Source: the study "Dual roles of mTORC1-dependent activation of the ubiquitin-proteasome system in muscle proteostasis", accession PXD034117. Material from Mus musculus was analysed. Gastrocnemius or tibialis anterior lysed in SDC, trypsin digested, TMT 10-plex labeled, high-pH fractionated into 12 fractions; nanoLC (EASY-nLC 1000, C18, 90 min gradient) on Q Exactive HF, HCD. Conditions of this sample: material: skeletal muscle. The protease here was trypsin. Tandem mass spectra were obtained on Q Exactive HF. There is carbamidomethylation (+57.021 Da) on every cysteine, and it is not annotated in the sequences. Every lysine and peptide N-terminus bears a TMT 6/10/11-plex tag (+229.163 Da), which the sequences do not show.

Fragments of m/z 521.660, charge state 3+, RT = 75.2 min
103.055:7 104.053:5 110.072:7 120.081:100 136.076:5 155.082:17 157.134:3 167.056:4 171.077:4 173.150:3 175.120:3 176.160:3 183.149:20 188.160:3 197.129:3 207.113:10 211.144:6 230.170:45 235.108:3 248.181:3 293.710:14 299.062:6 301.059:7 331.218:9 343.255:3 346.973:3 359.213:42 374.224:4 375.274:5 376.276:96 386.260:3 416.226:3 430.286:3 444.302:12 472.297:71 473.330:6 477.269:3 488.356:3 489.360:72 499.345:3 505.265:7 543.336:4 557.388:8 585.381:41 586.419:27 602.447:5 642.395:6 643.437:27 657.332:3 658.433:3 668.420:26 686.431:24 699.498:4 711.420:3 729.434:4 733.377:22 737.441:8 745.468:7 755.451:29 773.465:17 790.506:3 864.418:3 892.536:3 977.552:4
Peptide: ELLTSFGPLK [99%]
Elemental formula: C68[13C]8H125N13[15N]2O19; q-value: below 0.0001; Source protein: Splicing factor U2AF 65 kDa subunit (U2af2, P26369); Measured neutral mass: 1561.958 Da; Residues whose order the peaks leave open: none
Fragment matches:
120.081,Imm-F
155.082,int. GP
183.149,int. PL-CO
207.113,int. SF-CO
211.144,int. PL
230.170,intact tag
235.108,int. SF
293.710,y3²⁺
331.218,a1
359.213,b1
376.276,y1
444.302,a2
472.297,b2
489.360,y2
557.388,a3
585.381,b3
586.419,y3
643.437,y4
658.433,a4
668.420,b4-H2O
686.431,b4
745.468,a5
755.451,b5-H2O
773.465,b5
790.506,y5
977.552,b7